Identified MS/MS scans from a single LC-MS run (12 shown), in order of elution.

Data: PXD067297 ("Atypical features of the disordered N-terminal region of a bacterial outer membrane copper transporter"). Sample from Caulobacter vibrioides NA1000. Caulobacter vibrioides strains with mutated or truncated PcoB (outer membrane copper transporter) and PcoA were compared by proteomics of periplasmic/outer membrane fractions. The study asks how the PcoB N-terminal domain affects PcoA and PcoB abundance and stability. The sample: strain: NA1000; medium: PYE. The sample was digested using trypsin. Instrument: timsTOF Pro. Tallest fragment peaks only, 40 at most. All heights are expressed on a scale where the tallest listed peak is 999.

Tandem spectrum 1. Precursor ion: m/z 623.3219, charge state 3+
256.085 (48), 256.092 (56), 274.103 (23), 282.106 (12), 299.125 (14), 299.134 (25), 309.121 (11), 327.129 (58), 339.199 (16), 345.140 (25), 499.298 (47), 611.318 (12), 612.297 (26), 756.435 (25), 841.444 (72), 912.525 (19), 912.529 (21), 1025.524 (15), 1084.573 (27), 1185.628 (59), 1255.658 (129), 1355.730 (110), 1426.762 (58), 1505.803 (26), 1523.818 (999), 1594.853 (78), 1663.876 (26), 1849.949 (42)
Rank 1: GESAPAVATGDGVKEPLNR, confident
Mods: none | Calculated mass: 1866.9436 Da | Bond coverage: 11 of 18 | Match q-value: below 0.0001
Assignments:
mz,ion
256.092,b3-H2O+
274.103,b3+
327.129,b4-H2O+
339.199,APAV internal
345.140,b4+
499.298,y4+
611.318,y5-NH3+
612.297,b7+
756.435,y6+
841.444,y17++
912.525,y8+
1084.573,y10+
1185.628,y11+
1355.730,y13+
1426.762,y14+
1505.803,y15-H2O+
1523.818,y15+
1594.853,y16+
1663.876,y17-H2O+

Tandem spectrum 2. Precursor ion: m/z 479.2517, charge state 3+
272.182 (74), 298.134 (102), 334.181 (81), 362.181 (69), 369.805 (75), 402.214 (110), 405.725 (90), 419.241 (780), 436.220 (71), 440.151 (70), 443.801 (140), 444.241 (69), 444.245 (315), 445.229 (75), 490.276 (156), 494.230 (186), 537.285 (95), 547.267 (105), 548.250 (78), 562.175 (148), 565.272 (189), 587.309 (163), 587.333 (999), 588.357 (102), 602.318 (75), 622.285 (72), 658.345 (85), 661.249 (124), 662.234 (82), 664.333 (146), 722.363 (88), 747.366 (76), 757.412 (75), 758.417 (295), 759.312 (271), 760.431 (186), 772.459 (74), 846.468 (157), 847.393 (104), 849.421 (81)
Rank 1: ELHNAVGQPAPFR, confident
Mods: none | Calculated mass: 1434.7368 Da | Bond coverage: 6 of 12 | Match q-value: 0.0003
Assignments:
mz,ion
362.181,b3-H2O+
402.214,y3-NH3+
419.241,y3+
490.276,y4+
494.230,b4+
547.267,b5-H2O+
548.250,b5-NH3+
565.272,b5+
587.333,y5+
664.333,b6+
849.421,b8+

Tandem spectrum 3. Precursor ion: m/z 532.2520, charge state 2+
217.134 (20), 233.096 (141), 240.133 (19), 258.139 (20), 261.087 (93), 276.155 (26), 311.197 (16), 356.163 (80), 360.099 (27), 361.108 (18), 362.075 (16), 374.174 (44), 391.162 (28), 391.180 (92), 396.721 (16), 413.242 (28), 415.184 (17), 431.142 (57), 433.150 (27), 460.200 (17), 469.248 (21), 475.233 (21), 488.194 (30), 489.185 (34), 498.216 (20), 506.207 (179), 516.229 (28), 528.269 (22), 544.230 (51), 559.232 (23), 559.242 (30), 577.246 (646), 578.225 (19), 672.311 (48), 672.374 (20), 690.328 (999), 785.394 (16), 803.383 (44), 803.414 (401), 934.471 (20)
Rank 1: EMILADDEK, confident
Mods: none | Calculated mass: 1062.4903 Da | Bond coverage: 6 of 8 | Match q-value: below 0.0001
Assignments:
mz,ion
233.096,a2+
261.087,b2+
276.155,y2+
356.163,b3-H2O+
374.174,b3+
391.180,y3+
415.184,LADD internal
431.142,ADDE internal
469.248,b4-H2O+
488.194,y4-H2O+
489.185,y4-NH3+
506.207,y4+
559.232,y5-H2O+
577.246,y5+
690.328,y6+
785.394,y7-H2O+
803.414,y7+

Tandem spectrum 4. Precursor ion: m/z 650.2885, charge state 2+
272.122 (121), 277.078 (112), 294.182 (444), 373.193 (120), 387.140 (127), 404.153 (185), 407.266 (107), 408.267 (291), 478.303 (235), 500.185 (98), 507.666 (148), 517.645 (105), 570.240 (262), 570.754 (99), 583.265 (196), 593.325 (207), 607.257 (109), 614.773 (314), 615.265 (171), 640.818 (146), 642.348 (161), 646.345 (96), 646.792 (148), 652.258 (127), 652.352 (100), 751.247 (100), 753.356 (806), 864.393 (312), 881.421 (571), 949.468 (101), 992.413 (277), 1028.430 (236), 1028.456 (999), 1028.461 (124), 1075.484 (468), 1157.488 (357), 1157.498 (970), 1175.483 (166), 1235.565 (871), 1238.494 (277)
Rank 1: AAEM(ox)QC(cam)DALFK, confident
Mods: oxidation on M4 and carbamidomethylation on C6 | Calculated mass: 1298.5635 Da | Bond coverage: 9 of 10 | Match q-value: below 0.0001
Assignments:
mz,ion
272.122,b3+
294.182,y2+
407.266,y3+
478.303,y4+
593.325,y5+
614.773,y10++
753.356,y6+
864.393,y7-NH3+
881.421,y7+
1028.456,y8+
1157.498,y9+

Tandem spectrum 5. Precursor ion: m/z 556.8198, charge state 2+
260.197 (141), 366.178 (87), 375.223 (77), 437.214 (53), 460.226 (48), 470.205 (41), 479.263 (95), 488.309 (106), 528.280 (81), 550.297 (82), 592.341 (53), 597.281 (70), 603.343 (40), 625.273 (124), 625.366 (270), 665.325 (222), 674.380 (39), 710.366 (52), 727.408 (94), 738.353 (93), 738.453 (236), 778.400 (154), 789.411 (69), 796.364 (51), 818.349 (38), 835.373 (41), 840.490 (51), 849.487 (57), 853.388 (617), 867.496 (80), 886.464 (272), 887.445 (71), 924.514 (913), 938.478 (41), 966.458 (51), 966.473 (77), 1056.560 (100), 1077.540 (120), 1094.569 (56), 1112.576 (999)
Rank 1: LLPDAEIVSR, probable
Mods: none | Calculated mass: 1111.6237 Da | Bond coverage: 4 of 9 | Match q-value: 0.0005
Assignments:
mz,ion
603.343,y5+
674.380,y6+
789.411,y7+
886.464,y8+
Further peaks fit a co-eluting peptide: GMGELHLDIK/2 at m/z 556.79, with y2+ 260.197, y3+ 375.223, y4+ 488.309, b6+ 625.273, y5+ 625.366, y6+ 738.453, b8+ 853.388, y7+ 867.496, y8+ 924.514, b9+ 966.473

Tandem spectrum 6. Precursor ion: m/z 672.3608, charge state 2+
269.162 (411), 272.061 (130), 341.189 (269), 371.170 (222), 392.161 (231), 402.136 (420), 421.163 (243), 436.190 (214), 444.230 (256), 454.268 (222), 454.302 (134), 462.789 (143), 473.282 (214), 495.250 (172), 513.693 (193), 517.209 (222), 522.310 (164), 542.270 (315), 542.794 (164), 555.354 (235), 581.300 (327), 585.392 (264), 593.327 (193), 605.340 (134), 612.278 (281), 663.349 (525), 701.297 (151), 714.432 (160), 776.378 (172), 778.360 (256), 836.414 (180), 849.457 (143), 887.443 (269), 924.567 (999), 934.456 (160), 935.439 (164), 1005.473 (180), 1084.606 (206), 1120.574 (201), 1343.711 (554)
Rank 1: SATC(cam)PILFIHGK, confident
Mods: carbamidomethylation on C4 | Calculated mass: 1342.7067 Da | Bond coverage: 7 of 11 | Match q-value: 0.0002
Assignments:
mz,ion
341.189,y3+
454.268,y4+
462.789,y8++
517.209,b5+
542.794,y9++
593.327,y10++
612.278,b6-H2O+
663.349,parent-H2O++
714.432,y6+
924.567,y8+
1084.606,y9+
1343.711,parent+

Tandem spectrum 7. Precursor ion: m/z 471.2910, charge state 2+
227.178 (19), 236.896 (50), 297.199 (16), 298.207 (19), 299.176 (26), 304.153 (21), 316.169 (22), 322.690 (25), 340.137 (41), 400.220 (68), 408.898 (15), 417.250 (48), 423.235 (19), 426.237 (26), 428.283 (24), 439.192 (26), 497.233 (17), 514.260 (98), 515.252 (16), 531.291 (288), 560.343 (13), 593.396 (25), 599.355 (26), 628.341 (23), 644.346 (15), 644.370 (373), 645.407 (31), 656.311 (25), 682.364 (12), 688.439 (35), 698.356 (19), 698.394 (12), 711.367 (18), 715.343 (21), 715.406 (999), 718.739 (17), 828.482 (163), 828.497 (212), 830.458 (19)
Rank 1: LLALNLER, confident
Mods: none | Calculated mass: 940.5706 Da | Bond coverage: 5 of 7 | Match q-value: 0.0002
Assignments:
mz,ion
227.178,b2+
298.207,b3+
322.690,y5++
400.220,y3-NH3+
417.250,y3+
514.260,y4-NH3+
531.291,y4+
644.370,y5+
698.394,y6-NH3+
715.406,y6+
828.497,y7+

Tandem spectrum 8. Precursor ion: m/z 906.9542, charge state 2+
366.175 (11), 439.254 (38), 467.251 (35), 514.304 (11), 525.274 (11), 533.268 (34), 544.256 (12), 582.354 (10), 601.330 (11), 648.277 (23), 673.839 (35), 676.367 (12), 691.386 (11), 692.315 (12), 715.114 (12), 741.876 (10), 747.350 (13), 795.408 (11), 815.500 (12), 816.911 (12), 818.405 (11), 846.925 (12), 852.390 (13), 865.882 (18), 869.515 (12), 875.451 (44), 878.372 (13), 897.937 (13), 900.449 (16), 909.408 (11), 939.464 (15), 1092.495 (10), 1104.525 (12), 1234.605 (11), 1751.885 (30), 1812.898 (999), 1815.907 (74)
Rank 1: (pyro)-QIEILEDGGKVDQETR, probable
Mods: cyclisation to pyroglutamate on the N-terminus | Calculated mass: 1811.8901 Da | Bond coverage: 5 of 15 | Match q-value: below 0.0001
Assignments:
mz,ion
439.254,a4+
467.251,b4+
533.268,y4+
544.256,y10-NH3++
673.839,y12++
747.350,y6+
875.451,y7+
897.937,parent-H2O++
1104.525,y10+
1812.898,parent+

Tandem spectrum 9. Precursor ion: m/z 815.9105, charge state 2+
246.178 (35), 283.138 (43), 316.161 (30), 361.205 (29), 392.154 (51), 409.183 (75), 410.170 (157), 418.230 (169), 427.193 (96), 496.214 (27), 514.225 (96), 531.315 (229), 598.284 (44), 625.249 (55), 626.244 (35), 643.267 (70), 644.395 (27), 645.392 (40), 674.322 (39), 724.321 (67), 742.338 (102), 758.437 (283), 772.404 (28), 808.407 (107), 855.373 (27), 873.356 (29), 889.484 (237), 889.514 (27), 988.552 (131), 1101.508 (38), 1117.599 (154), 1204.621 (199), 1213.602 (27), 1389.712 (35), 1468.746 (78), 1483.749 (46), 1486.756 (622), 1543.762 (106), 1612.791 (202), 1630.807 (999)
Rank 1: SGPGQSEVMNIIGDVK, confident
Mods: none | Calculated mass: 1629.8032 Da | Bond coverage: 13 of 15 | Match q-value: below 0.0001
Assignments:
mz,ion
246.178,y2+
283.138,PGQ internal
361.205,y3+
409.183,b5-H2O+
410.170,b5-NH3+
418.230,y4+
427.193,b5+
496.214,b6-H2O+
514.225,b6+
531.315,y5+
598.284,PGQSEV internal
625.249,b7-H2O+
626.244,b7-NH3+
643.267,b7+
644.395,y6+
724.321,b8-H2O+
742.338,b8+
758.437,y7+
772.404,y15++
855.373,b9-H2O+
889.484,y8+
988.552,y9+
1117.599,y10+
1204.621,y11+
1213.602,b12+
1389.712,y13+
1468.746,y14-H2O+
1486.756,y14+
1543.762,y15+
1630.807,parent+

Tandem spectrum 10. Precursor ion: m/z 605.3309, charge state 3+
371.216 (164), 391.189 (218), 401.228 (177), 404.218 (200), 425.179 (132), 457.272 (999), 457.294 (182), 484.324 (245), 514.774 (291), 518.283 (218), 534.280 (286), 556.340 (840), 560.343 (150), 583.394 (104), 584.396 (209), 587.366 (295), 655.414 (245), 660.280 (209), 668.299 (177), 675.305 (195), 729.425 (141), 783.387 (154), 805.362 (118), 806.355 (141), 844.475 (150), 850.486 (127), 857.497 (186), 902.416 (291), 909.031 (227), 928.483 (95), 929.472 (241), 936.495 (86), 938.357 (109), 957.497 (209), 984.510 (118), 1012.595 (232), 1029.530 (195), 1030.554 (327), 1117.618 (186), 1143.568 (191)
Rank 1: VPYLLAADNAMVVPVNK, probable
Mods: none | Calculated mass: 1812.9808 Da | Bond coverage: 4 of 16 | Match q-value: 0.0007
Assignments:
mz,ion
457.272,y4+
556.340,y5+
655.414,y6+
857.497,y8+
957.497,b9+

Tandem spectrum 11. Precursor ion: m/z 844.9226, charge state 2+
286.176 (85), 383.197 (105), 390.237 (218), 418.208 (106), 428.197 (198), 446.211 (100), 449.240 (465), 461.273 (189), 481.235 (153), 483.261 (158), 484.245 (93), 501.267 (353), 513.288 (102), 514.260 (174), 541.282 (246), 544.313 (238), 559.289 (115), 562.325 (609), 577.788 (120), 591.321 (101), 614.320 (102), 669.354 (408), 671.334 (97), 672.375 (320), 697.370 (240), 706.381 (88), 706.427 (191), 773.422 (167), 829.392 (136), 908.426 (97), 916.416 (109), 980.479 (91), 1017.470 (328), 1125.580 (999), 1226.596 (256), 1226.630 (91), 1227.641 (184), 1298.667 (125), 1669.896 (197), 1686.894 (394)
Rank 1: AC(cam)ITLLTSC(cam)PAPNTGL, probable
Mods: carbamidomethylation on C2 and carbamidomethylation on C9 | Calculated mass: 1687.8273 Da | Bond coverage: 7 of 15 | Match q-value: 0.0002
Assignments:
mz,ion
428.197,b4-H2O+
446.211,b4+
483.261,y5-H2O+
484.245,y5-NH3+
501.267,y5+
541.282,b5-H2O+
559.289,b5+
669.354,y7+
672.375,b6+
773.422,b7+
829.392,y8+
916.416,y9+
1017.470,y10+
1226.596,y12-NH3+
Further peaks fit a co-eluting peptide: YLIATPDPDAVLEAAK/2 at m/z 843.95, with b3+ 390.237, b4+ 461.273, b5+ 562.325, y11+ 1125.580, y12+ 1226.630

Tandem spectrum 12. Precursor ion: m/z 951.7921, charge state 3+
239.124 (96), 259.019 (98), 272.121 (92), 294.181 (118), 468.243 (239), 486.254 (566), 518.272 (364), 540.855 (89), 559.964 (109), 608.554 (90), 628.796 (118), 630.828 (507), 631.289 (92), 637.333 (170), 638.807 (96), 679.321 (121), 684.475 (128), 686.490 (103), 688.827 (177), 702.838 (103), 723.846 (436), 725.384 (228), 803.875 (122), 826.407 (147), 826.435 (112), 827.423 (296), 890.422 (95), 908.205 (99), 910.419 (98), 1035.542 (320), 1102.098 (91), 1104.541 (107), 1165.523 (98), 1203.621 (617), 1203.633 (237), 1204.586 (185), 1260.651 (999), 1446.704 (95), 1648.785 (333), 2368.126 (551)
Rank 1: VGDTLPAATFMTSTAEGPAPISTDDIFK, probable
Mods: none | Calculated mass: 2852.3790 Da | Bond coverage: 10 of 27 | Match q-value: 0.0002
Assignments:
mz,ion
272.121,b3+
294.181,y2+
468.243,b5-H2O+
486.254,b5+
518.272,y9++
630.828,y12++
725.384,b8+
826.435,b9+
1035.542,y9+
1104.541,b11+
1203.621,y11+
1260.651,y12+
1446.704,b15-H2O+
1648.785,y16+
2368.126,y23+